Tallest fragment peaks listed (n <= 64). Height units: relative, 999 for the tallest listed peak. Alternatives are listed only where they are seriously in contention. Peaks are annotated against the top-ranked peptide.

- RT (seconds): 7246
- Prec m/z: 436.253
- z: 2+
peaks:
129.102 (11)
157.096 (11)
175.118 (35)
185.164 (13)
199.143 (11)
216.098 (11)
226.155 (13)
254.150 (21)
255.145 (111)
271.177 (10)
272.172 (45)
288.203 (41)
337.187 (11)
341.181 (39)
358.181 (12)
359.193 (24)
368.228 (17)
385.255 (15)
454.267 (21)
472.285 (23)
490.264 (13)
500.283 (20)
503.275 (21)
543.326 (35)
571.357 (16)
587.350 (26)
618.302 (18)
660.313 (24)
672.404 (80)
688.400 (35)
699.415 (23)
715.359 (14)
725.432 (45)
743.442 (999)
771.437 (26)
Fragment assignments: 175.118 = y1 +R, 288.203 = y2 +L, 385.255 = y3 +P, 543.326 = y5 +TG, 216.098 = b3 +SGA, 271.177 = y2-17, 368.228 = y3-17
ID: SGALTGPLR [very likely]
Modified residues: none
Molecular formula: C37H66N12O12
Calculated mass: 870.4923 Da
Matched intensity: 9%
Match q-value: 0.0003
Precursor neutral mass: 870.491 Da

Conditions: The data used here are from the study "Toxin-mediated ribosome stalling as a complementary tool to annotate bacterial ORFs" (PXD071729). Sample organism: Mycobacterium tuberculosis H37Rv. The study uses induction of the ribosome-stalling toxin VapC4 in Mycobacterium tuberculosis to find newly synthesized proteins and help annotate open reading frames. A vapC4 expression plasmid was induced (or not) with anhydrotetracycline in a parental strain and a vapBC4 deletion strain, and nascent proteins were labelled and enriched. Peptides were generated by digestion with trypsin. MS instrument: Orbitrap Eclipse.